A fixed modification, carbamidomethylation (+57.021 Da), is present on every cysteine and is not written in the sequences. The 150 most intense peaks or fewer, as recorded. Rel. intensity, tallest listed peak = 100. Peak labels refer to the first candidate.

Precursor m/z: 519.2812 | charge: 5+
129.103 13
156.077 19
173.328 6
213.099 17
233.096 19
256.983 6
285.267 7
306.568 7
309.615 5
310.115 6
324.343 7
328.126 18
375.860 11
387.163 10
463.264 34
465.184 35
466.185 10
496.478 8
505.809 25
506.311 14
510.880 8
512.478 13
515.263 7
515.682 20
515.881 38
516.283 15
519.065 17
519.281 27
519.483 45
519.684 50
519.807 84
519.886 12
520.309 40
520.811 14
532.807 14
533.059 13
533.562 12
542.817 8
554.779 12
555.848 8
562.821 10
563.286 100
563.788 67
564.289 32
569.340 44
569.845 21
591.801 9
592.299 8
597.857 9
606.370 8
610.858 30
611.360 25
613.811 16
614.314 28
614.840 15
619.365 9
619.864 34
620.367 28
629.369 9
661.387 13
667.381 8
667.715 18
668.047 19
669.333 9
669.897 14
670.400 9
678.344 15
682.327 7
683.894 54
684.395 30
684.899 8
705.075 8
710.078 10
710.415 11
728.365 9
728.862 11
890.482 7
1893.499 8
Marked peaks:
mz,ion
156.077,y1
213.099,y2
328.126,y3
465.184,y4
233.096,y4++
563.286,y10++
375.860,y10+++
613.811,y11++
728.365,y13++
387.163,b3
463.264,b8++
569.340,b10++
619.864,b11++
683.894,b12++
667.381,b18+++
710.078,b19+++
310.115,y3-H2O
554.779,y10-NH3++
669.333,y12-NH3++
682.327,b6-NH3
610.858,b11-H2O++
515.682,precursor-H2O^5
515.881,precursor-NH3^5
519.281,precursor^5
661.387,PARAHK internal
466.185,y4 isotope
519.483,precursor^5 isotope
519.684,precursor^5 2nd isotope
519.886,precursor^5 3rd isotope
563.788,y10++ isotope
564.289,y10++ 2nd isotope
569.845,b10++ isotope
611.360,b11-H2O++ isotope
620.367,b11++ isotope
667.715,b18+++ isotope
668.047,b18+++ 2nd isotope
684.395,b12++ isotope
684.899,b12++ 2nd isotope
710.415,b19+++ isotope
728.862,y13++ isotope
Possible identities: {"DRDVGRLLIVTQTPARAHKHDGH": "99%"}
Matched intensity: 66%; Bonds covered: 11 of 22; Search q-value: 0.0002; From protein: La-related protein 1-like (LOC113508673, A0A7E5X2W4); Position in protein: 833-855; Protein's organism: Trichoplusia ni; Observed mass: 2591.370 Da; Order not shown by the fragments: D1-D3, V4-L8, I9-V10, P14-H18

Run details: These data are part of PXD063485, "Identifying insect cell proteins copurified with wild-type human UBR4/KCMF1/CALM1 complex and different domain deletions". Source species: Trichoplusia ni. Conditions of this sample: strain: High Five cells; material: purified recombinant human UBR4/KCMF1/CALM1 complex with copurified insect proteins; extract: HisTrap affinity and size-exclusion purification. Enzyme: Asp-N. Fragmentation by HCD; spectra measured on Orbitrap Exploris 480.